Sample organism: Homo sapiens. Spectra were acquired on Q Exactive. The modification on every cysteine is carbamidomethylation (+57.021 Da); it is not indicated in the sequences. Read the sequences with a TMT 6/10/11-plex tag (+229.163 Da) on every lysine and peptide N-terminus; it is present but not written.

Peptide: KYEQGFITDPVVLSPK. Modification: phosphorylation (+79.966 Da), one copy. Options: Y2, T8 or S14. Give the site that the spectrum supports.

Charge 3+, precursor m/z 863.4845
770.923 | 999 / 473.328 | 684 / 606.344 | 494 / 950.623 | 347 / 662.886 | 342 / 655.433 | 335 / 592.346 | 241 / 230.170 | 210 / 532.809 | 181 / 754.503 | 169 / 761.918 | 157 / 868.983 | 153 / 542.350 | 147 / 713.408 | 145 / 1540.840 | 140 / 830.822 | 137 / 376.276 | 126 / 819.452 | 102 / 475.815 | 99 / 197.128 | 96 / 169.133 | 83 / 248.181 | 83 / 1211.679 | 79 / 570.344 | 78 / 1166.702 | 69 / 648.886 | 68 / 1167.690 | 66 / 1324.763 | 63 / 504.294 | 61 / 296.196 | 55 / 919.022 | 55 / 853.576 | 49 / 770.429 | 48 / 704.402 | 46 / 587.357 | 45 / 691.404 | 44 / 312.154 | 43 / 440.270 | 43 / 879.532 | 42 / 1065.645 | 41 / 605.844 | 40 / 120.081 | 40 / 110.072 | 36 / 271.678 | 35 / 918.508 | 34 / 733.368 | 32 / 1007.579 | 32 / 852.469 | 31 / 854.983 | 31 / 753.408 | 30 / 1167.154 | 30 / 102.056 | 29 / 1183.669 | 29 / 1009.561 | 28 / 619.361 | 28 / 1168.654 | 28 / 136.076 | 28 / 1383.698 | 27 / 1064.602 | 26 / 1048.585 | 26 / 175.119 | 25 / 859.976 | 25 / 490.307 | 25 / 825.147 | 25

Site = S14; peptide = KYEQGFITDPVVLS(ph)PK. b8^2 at 713.408, b9^2 at 770.923 and b11^2 at 868.983 can be matched with the modification on S14, but not with it on T8. Placement on S14 fits b6^2 at 606.344, b7^2 at 662.886 and b9^2 at 770.923; placement on Y2 does not.

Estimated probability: 0.99
Labelled peaks: {"b9^2": 770.923, "y2": 473.328, "b6^2": 606.344, "y7-98": 950.623, "b7^2": 662.886, "y4-98": 655.433, "cleaved tag": 230.170, "b5^2": 532.809, "y5-98": 754.503, "b9-18^2": 761.918, "b11^2": 868.983, "y3-98": 542.350, "b8^2": 713.408, "b9": 1540.840, "parent-98^3": 830.822, "y1": 376.276, "b10^2": 819.452, "y7-98^2": 475.815, "internal PV": 197.128, "internal PV-28": 169.133, "b6": 1211.679, "y9-98": 1166.702, "y9-98 isotope": 1167.690, "b7": 1324.763, "b4^2": 504.294, "internal PVV": 296.196, "b12^2 isotope": 919.022, "y6-98": 853.576, "b8-18^2": 704.402, "y3-17^2": 312.154, "b3^2": 440.270, "b3": 879.532, "y8-98": 1065.645, "immonium F": 120.081, "y3-98^2": 271.678, "b12^2": 918.508, "b4": 1007.579, "y5": 852.469, "y4": 753.408, "immonium E": 102.056, "a6": 1183.669, "b14-98^2": 1009.561, "immonium Y": 136.076, "b5": 1064.602, "b11-18^2": 859.976}